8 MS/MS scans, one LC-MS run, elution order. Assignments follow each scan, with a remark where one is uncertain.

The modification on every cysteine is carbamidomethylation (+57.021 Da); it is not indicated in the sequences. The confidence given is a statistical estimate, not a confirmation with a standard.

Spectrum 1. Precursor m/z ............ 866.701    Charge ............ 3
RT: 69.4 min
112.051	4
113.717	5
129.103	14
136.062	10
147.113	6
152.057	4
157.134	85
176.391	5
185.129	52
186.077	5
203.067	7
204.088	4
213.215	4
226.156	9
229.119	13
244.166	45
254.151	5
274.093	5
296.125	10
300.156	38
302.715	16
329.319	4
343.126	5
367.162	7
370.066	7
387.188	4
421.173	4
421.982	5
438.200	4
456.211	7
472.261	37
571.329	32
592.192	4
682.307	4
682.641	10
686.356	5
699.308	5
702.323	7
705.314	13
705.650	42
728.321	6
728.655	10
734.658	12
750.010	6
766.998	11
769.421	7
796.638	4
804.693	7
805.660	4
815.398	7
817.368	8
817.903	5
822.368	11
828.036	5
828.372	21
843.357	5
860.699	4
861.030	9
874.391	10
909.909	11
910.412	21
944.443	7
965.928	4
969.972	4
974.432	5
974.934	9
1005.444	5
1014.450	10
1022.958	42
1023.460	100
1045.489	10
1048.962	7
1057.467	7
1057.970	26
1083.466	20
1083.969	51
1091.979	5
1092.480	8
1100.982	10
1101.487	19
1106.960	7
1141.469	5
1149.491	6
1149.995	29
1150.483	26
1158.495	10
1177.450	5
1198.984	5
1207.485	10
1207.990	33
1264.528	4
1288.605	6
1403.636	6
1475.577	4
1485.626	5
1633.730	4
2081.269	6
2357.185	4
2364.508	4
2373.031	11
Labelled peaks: 129.103 [y1-H2O], 147.113 [y1], 157.134 [a2], 185.129 [b2], 203.067 [int DS], 226.156 [y2-H2O], 229.119 [int LD], 244.166 [y2], 300.156 [b3], 370.066 [int DSS(+79.97)], 387.188 [b4], 456.211 [b5-H3PO4], 472.261 [y4], 571.329 [y5], 682.307 [b7-H3PO4], 686.356 [y6], 702.323 [y12 2+], 728.321 [b14-H3PO4 2+], 815.398 [y7], 817.368 [y14 2+], 843.357 [b16-H3PO4 2+], 860.699 [parent-H2O 3+], 861.030 [parent-NH3 3+], 874.391 [y15 2+], 909.909 [y16 2+], 910.412 [y16 2+ iso1], 944.443 [y8], 974.432 [y17 2+], 974.934 [y17 2+ iso1], 1014.450 [y18-NH3 2+], 1022.958 [y18 2+], 1023.460 [y18 2+ iso1], 1045.489 [y9], 1057.467 [y19-H3PO4 2+], 1100.982 [y20-H3PO4 2+], 1101.487 [y20-H3PO4 2+ iso1], 1141.469 [y20-NH3 2+], 1158.495 [y21-H3PO4 2+], 1177.450 [b11-H2O], 1207.485 [y21 2+], 1288.605 [y11], 1403.636 [y12], 1633.730 [y14]
Possible identities:
1. ALDSS(+79.97)PEANTEDDKTEEDVPMPK	very strong, 99%
Modified residues: phosphorylation on S5 | Formula: C103H165N26O48PS | Theoretical neutral mass: 2597.0728 Da | Species: Homo sapiens | Residues the ladder does not order: A1-L2, T10-E11, D13-K14, P20-M21

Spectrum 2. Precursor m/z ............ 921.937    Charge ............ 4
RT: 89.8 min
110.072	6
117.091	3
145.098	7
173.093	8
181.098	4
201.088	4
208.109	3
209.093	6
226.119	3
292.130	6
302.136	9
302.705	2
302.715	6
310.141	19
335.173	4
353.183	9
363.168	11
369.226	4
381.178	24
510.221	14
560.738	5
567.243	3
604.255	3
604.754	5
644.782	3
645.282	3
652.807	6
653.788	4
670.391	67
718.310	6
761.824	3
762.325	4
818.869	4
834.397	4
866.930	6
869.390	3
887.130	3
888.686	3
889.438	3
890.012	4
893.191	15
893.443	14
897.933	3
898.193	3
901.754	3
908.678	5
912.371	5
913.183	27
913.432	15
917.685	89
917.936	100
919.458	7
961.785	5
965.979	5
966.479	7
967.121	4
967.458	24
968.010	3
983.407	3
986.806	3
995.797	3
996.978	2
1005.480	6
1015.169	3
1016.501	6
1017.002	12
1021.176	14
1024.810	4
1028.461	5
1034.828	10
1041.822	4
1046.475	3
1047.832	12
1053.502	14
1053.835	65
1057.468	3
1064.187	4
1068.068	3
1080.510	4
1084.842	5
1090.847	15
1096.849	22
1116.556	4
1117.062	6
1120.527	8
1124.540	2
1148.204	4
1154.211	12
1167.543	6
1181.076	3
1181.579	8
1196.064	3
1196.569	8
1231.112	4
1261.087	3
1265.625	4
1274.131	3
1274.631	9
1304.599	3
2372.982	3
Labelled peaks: 110.072 [immonium H], 208.109 [b2-H2O], 209.093 [b2-NH3], 226.119 [b2], 302.136 [int TAE], 310.141 [b3-NH3], 381.178 [b4-NH3], 510.221 [b5-NH3], 560.738 [b12-H2O 2+], 567.243 [b6-NH3], 604.255 [b13-H2O 2+], 652.807 [y12 2+], 653.788 [b14-H2O 2+], 670.391 [y6], 718.310 [b15-H2O 2+], 761.824 [b16-H2O 2+], 762.325 [b16-NH3 2+], 818.869 [b17-NH3 2+], 869.390 [b18-NH3 2+], 912.371 [b10-H2O], 917.685 [parent-NH3 4+], 917.936 [parent-NH3 4+ iso1], 965.979 [y18 2+], 966.479 [y18 2+ iso1], 983.407 [b11-H2O], 1005.480 [y29 3+], 1016.501 [y19 2+], 1017.002 [y19 2+ iso1], 1053.502 [y31 3+], 1080.510 [y10], 1116.556 [y21 2+], 1117.062 [y21 2+ iso1], 1167.543 [y11], 1181.076 [y22 2+], 1181.579 [y22 2+ iso1], 1265.625 [y24-NH3 2+], 1274.131 [y24 2+], 1304.599 [y12]
Possible identities:
1. QPTAEGSGSDAHSVESLTAQNLSLHSGTAT(+79.97)PPLTSR	moderate, 75%
2. QPTAEGSGSDAHSVESLTAQNLSLHSGT(+79.97)ATPPLTSR	very weak, 15%
The fragments leave the site open.
Species: Homo sapiens

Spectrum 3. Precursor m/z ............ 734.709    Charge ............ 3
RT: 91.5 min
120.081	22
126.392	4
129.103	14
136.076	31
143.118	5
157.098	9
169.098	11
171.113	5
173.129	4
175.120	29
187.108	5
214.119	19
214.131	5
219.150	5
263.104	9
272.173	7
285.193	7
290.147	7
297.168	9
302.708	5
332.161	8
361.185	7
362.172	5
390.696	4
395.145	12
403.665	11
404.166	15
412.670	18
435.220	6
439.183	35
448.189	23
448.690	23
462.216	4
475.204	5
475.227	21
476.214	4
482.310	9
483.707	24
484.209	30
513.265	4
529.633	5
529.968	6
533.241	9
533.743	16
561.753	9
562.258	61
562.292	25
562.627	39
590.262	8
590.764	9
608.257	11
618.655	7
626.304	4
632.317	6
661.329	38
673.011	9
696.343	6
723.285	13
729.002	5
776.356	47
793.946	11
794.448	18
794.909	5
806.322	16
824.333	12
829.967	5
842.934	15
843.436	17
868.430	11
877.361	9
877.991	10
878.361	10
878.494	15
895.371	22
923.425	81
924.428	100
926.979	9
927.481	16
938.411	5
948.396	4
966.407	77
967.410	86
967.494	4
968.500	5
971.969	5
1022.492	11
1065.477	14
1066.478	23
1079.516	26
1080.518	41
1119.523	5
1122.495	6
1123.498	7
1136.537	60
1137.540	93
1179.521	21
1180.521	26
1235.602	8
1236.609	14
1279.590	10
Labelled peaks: 136.076 [immonium Y], 169.098 [b2-H2O], 175.120 [y1], 187.108 [b2], 272.173 [y2], 332.161 [b3-H2O], 482.310 [y4], 632.317 [y10 2+], 793.946 [y14-H3PO4 2+], 794.448 [y14-H3PO4 2+ iso1], 842.934 [y14 2+], 843.436 [y14 2+ iso1], 877.991 [y16-H3PO4 2+], 878.494 [y16-H3PO4 2+ iso1], 926.979 [y16 2+], 927.481 [y16 2+ iso1]
Possible identities:
1. VSYPAPPQVPPTRYS(+79.97)PIPR	strong, 85%
Modified residues: phosphorylation on S15 | Formula: C99H153N26O29P | Theoretical neutral mass: 2201.1034 Da | Species: Homo sapiens | Residues the ladder does not order: V1-S2, P4-A5, P6-V9, P10-S15, P16-I17

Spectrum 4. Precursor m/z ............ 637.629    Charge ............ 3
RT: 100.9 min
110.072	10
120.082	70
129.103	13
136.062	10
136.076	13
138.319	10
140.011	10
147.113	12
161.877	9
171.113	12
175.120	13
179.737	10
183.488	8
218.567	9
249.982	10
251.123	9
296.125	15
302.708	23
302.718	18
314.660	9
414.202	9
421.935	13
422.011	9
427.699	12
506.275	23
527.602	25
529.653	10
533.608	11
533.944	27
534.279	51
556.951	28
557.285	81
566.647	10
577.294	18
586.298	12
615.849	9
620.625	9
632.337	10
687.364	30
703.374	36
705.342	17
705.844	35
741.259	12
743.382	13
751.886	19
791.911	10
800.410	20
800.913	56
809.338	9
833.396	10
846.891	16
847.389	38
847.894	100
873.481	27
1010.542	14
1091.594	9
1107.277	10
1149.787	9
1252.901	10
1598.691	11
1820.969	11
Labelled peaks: 110.072 [immonium H], 136.076 [immonium Y], 175.120 [y1], 533.944 [y14 3+], 534.279 [y14 3+ iso1], 632.337 [y5], 687.364 [y12 2+], 703.374 [y6], 751.886 [y13 2+], 800.410 [y14 2+], 873.481 [y8], 1010.542 [y9]
Possible identities:
1. GSS(+79.97)PESYIHGIAESQLR	moderate, 75%
2. GS(+79.97)SPESYIHGIAESQLR	very weak, 25%
The fragments leave the site open.
Species: Homo sapiens

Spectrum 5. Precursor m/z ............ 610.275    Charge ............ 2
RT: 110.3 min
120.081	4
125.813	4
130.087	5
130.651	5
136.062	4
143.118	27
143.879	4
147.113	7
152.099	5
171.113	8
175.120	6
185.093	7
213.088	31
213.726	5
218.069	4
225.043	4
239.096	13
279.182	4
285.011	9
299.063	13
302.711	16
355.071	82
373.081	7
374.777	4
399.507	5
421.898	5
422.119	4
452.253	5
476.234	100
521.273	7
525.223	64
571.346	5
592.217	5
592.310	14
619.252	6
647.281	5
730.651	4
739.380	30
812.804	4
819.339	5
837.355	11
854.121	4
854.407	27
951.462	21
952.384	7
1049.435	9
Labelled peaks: 120.081 [immonium F], 130.087 [y1-NH3], 143.118 [a2], 147.113 [y1], 171.113 [b2], 185.093 [int PD-CO], 213.088 [int PD], 452.253 [y4], 476.234 [y9-H3PO4 2+], 521.273 [y5-H3PO4], 525.223 [y9 2+], 592.310 [y6-H3PO4], 619.252 [y5], 739.380 [y7-H3PO4], 819.339 [y7-H2O], 837.355 [y7], 854.407 [y8-H3PO4], 951.462 [y9-H3PO4], 952.384 [y8], 1049.435 [y9]
Possible identities:
1. GLPDFAS(+79.97)FSAK	strong, 95%
Modified residues: phosphorylation on S7 | Formula: C53H79N12O19P | Theoretical neutral mass: 1218.5322 Da | Species: Homo sapiens | Residues the ladder does not order: G1-L2, F5-A6, F8-A10

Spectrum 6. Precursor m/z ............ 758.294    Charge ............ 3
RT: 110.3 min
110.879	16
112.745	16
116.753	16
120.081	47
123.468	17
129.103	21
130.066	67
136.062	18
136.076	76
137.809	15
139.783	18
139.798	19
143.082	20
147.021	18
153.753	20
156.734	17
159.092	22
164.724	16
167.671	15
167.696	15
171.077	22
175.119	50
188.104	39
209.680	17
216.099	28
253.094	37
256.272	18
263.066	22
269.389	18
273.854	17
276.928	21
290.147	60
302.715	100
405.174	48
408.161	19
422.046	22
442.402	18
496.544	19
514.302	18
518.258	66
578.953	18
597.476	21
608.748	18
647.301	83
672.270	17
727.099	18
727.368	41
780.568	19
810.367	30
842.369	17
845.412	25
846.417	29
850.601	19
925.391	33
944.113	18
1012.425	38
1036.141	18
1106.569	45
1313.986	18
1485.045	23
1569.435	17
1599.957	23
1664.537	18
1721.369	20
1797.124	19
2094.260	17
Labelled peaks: 120.081 [immonium F], 136.076 [immonium Y], 159.092 [immonium W], 175.119 [y1], 188.104 [a2], 216.099 [b2], 290.147 [y2], 405.174 [y3], 518.258 [y4], 647.301 [y5], 810.367 [y6], 925.391 [y7], 1012.425 [y8]
Possible identities:
1. NTFT(+79.97)AWSDEESDYEIDDR	weak, 55%
2. NTFTAWS(+79.97)DEESDYEIDDR	weak, 40%
The fragments leave the site open.
Species: Homo sapiens

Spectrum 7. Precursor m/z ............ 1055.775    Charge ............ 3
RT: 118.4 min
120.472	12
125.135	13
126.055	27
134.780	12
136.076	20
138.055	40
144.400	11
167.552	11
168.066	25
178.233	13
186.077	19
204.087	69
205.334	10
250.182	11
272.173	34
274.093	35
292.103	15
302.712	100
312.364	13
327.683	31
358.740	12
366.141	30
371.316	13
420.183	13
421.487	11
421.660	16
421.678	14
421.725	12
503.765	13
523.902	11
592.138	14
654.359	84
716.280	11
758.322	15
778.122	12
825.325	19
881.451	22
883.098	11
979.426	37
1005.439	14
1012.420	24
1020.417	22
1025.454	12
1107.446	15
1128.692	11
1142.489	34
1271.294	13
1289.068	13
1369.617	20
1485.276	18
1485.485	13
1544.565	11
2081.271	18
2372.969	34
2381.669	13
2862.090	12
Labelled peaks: 136.076 [immonium Y], 272.173 [y2], 327.683 [y6 2+], 654.359 [y6], 758.322 [b7], 881.451 [y9-H3PO4], 979.426 [y9], 1020.417 [b9], 1107.446 [b10], 1142.489 [y10], 1369.617 [y12]
Possible identities:
1. SPESDLEDFSDETNTENLYGTS(+79.97)PPSTPR	moderate, 80%
2. SPESDLEDFSDETNTENLYGT(+79.97)SPPSTPR	very weak, 10%
The fragments leave the site open.
Species: Homo sapiens

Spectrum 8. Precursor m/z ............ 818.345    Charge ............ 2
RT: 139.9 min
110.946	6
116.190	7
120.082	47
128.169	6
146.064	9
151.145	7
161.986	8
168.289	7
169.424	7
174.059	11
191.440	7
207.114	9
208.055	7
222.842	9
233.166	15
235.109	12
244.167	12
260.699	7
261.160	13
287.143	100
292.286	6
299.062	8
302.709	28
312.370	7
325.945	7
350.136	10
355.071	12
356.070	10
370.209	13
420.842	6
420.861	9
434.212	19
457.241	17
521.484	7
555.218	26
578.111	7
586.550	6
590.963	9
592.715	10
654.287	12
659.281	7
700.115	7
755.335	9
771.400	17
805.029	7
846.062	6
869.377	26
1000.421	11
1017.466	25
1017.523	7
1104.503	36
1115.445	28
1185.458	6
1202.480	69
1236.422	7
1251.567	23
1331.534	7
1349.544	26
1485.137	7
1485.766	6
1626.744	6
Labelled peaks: 120.082 [immonium F], 146.064 [a1], 174.059 [b1], 207.114 [int FS-CO], 233.166 [int IF-CO], 235.109 [int FS], 244.167 [y2], 261.160 [int IF], 287.143 [b2], 350.136 [int FSD], 370.209 [y4-H3PO4], 434.212 [b3], 457.241 [y5-H3PO4], 555.218 [y5], 654.287 [y6], 755.335 [y7], 771.400 [y8-H3PO4], 869.377 [y8], 1000.421 [y9], 1017.466 [y10-H3PO4], 1104.503 [y11-H3PO4], 1115.445 [y10], 1185.458 [y11-NH3], 1202.480 [y11], 1251.567 [y12-H3PO4], 1331.534 [y12-H2O], 1349.544 [y12]
Possible identities:
1. (+42.01)-MIFSDMNTVSGS(+79.97)PK	very strong, 98%
Modified residues: acetylation on the N-terminus and phosphorylation on S12 | Formula: C66H107N16O26PS2 | Theoretical neutral mass: 1634.6721 Da | Species: Homo sapiens | Residues the ladder does not order: S10-S12, P13-K14

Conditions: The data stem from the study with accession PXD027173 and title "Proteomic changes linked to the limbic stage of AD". Sample source (organism): Homo sapiens. Sample conditions: material: brain tissue, perirhinal cortex; clinical group: Alzheimer's disease (Braak stage III-IV); extract: Fe(III)-IMAC phosphopeptide enrichment. Peptides were produced with trypsin as the protease. Data were collected with HCD fragmentation on Q Exactive HF.